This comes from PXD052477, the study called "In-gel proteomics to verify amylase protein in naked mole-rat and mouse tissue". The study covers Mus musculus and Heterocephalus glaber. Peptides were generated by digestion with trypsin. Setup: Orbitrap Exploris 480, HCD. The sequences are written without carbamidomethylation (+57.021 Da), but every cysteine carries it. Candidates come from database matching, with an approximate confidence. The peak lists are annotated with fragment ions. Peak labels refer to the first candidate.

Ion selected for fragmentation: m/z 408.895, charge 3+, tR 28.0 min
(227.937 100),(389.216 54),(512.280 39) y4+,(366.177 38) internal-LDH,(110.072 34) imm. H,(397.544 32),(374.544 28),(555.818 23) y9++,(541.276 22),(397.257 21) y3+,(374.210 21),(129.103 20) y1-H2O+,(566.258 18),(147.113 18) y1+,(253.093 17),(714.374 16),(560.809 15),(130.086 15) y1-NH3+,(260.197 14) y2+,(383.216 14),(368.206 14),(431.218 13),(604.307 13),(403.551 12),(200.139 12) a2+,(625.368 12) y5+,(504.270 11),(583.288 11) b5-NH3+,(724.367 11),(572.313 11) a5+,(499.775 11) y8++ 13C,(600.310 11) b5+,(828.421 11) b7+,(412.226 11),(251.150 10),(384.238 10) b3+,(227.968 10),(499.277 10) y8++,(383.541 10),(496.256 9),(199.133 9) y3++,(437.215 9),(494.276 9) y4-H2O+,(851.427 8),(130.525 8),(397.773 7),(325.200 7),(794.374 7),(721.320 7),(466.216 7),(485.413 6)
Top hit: NLRSELDHIK (99%)
PTMs: none | Calculated mass: 1223.6622 Da | Organism: Heterocephalus glaber | Observed mass: 1223.663 Da